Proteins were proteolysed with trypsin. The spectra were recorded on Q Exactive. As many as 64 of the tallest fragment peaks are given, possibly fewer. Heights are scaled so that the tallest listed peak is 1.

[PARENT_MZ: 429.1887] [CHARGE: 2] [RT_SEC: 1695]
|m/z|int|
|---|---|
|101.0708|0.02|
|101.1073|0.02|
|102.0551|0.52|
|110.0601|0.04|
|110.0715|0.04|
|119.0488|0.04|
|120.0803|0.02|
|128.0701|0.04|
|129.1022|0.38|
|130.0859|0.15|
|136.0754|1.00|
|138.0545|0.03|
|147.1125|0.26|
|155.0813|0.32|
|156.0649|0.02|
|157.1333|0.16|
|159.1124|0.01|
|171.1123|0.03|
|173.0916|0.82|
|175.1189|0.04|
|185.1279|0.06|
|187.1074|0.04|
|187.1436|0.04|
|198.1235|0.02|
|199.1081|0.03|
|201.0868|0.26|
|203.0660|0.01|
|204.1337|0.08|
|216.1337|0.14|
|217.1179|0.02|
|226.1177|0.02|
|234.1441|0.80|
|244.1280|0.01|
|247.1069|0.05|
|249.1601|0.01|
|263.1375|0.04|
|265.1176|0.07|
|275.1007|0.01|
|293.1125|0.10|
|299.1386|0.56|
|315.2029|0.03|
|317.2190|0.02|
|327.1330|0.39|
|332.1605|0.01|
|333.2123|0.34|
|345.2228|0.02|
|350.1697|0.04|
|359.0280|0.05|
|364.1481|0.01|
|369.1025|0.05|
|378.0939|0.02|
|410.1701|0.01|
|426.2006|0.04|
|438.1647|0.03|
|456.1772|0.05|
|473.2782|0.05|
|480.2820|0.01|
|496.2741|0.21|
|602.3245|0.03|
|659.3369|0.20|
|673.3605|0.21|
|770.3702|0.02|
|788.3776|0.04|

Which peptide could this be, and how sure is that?
DDM[Oxidation]YIGK
Probability: 95%
Next best: none close

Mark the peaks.
y1 (147.11) | y2 (204.13) | y3 (317.22) | y4 (480.28) | b3 (378.09) | y1-H2O (129.10) | y1-NH3 (130.09) | y2-NH3 (187.11) | a2 (203.07) | immonium K (101.11) | immonium Y (136.08)

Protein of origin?
Knotted carbamoyltransferase YgeW (ygeW, A0A0B7GWW4, Treponema phagedenis), residues 122 to 128; number of other genes with the same peptide: 1.

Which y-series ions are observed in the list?
y1, y2, y3 and y4.

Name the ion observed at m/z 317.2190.
Assignment for m/z 317.2190: y3, i.e. the last 3 residues (IGK), charge 1+.